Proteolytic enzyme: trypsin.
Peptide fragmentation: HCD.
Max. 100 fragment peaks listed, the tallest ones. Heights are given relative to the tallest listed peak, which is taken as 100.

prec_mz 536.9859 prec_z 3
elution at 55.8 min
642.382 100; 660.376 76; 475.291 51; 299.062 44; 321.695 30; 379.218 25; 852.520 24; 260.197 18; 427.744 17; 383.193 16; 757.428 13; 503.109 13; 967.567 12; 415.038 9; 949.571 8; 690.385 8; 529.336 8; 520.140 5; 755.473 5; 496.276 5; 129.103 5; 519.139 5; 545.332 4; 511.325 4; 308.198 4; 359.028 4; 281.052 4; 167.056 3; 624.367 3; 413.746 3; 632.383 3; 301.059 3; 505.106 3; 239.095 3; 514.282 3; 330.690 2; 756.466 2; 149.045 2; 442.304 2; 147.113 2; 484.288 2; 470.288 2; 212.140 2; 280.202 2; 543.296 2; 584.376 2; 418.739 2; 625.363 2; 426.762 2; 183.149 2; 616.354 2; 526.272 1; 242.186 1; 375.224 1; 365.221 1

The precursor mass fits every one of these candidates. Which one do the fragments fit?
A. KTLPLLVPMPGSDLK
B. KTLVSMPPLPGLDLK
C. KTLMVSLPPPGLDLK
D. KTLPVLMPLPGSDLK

Candidate B, KTLVSMPPLPGLDLK. Matched b and y ions per candidate: 3 for A, 20 for B, 12 for C and 3 for D.

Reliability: 99%
Matched peaks: 129.103 [y1-H2O], 147.113 [y1], 212.140 [b2-H2O], 242.186 [y2-H2O], 260.197 [y2], 308.198 [int(PPL)], 321.695 [y6++], 330.690 [b6++], 365.221 [int(PLPG)], 375.224 [y3], 379.218 [b7++], 383.193 [int(PGLD)], 418.739 [b8-H2O++], 426.762 [y8++], 427.744 [b8++], 442.304 [b4], 475.291 [y9++], 484.288 [b9++], 496.276 [int(PGLDL)], 511.325 [b5-H2O], 529.336 [b5], 545.332 [y5], 624.367 [y6-H2O], 625.363 [y6-NH3], 632.383 [a6], 642.382 [y6], 660.376 [b6], 755.473 [y7], 757.428 [b7], 852.520 [y8], 949.571 [y9], 967.567 [b9]